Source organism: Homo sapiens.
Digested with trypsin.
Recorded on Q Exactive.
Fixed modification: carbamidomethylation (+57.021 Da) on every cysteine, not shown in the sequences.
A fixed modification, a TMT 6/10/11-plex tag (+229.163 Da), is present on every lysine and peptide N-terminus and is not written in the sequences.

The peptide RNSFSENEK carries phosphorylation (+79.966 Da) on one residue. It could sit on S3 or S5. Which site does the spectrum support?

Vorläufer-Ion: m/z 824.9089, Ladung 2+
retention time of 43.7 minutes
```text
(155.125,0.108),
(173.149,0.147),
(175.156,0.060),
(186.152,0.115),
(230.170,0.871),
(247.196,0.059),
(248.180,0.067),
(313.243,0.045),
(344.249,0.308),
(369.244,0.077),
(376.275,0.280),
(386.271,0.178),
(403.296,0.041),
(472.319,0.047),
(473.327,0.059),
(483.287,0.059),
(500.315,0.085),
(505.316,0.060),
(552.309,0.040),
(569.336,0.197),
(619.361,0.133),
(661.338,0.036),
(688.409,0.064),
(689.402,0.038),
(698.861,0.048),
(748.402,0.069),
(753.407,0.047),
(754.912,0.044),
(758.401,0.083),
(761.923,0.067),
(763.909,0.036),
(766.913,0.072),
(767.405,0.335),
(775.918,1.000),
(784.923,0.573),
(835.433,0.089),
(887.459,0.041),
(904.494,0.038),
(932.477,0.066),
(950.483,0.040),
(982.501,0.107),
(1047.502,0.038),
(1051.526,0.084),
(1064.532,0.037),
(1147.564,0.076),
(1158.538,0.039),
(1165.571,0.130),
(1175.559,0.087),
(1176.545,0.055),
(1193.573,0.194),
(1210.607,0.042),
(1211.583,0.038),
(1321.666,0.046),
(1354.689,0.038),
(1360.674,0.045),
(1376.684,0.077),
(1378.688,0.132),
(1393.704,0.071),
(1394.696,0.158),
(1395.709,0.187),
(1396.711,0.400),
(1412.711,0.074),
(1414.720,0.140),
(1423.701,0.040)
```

The site of modification is S3; the peptide is RNS[Phospho]FSENEK. Fits S3, not S5: y5 at 835.433 and y6 at 982.501.

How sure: near certain, 99%
Annotated peaks:
376.275 y1
505.316 y2
619.361 y3
748.402 y4
835.433 y5
982.501 y6
386.271 b1
500.315 b2
1051.526 y7-H3PO4
1165.571 y8-H3PO4
483.287 b2-NH3
569.336 b3-H3PO4
932.477 b6-H3PO4
1175.559 b8-H3PO4
472.319 a2
775.918 parent-H3PO4(2+)
230.170 tag ion